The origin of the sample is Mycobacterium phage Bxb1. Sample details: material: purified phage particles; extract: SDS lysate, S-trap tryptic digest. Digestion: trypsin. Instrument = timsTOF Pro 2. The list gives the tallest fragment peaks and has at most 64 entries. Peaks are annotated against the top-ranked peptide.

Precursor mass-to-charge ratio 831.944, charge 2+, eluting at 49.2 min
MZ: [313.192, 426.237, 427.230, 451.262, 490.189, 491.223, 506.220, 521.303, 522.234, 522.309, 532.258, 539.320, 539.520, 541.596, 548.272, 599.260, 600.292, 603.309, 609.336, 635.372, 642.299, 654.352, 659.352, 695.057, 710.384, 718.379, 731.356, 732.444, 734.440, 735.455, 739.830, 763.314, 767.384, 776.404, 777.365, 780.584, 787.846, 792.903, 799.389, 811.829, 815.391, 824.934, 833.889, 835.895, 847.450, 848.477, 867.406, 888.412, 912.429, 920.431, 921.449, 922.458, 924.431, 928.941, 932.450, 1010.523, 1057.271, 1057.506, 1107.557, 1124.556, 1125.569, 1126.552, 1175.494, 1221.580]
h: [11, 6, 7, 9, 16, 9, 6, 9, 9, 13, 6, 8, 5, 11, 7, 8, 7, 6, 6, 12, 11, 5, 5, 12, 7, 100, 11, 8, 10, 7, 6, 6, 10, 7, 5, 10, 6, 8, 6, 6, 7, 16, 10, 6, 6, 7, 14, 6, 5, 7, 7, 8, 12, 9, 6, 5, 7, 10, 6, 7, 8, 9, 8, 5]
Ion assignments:
y3	451.262
y4	522.309
y5	635.372
y6	732.444
y7	847.450
y8	1010.523
y9	1124.556
y12(2+)	718.379
b4	426.237
b5	539.320
y9-NH3	1107.557
b5-H2O	521.303
b7-NH3	799.389
int. NYDP	490.189
int. LNYD	506.220
y9 iso1	1125.569
Matches:
* LNPTLNYDPLAYIR: 0.99
Mods: none | Chemical formula: C77H119N19O22 | Intensity explained: 37% | From protein: Minor tail protein (30, Q9B091) | Protein positions: 206-219 | Specificity: one end was not made by the enzyme